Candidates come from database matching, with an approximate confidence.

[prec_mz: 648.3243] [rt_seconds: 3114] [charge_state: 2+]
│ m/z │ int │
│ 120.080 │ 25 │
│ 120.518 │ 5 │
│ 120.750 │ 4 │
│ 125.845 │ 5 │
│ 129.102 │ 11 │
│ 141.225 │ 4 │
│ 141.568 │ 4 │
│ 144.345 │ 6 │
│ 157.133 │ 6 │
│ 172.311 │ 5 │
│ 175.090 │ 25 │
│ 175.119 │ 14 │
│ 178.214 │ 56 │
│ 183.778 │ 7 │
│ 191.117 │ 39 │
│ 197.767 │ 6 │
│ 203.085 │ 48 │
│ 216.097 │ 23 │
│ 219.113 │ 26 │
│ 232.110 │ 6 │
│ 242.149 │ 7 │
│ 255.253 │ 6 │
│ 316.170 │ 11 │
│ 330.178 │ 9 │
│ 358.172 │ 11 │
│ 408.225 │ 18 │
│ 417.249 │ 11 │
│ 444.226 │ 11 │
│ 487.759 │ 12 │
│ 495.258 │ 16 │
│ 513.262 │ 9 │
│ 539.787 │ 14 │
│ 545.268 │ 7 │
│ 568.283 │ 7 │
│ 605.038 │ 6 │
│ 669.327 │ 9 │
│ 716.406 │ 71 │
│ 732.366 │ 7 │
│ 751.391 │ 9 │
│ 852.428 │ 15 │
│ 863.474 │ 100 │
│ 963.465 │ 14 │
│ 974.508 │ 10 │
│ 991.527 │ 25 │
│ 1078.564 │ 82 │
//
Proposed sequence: MAIQTQQSK[GG]F - 99%
Molecular formula: C55H90N16O18S | Error: +0.1 ppm | Explained intensity: 25% | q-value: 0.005 | Protein's organism: Homo sapiens | Measured neutral mass: 1294.634 Da | Cleavage: one end was not made by the enzyme | Stretches of unproven order: M1-A2, K9-F10
Matched peaks: 120.080 immonium F | 175.090 a2 | 203.085 b2 | 316.170 b3 | 358.172 internal QTQ | 408.225 y2 | 444.226 b4 | 495.258 y3 | 545.268 b5 | 852.428 y6 | 963.465 y7-NH3

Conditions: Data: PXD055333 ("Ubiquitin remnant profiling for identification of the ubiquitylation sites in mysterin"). Organism: Homo sapiens. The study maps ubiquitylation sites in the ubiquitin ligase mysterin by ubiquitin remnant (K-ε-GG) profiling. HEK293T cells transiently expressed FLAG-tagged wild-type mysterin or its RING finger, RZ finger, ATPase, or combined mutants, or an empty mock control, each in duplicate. Sample details: strain: HEK293T; material: cells; genotype: mysterin RING finger mutant (H4014N) overexpression; extract: K-ε-GG ubiquitin remnant peptide enrichment. Proteins were cut into peptides with trypsin. Measured on Orbitrap Fusion Lumos (HCD).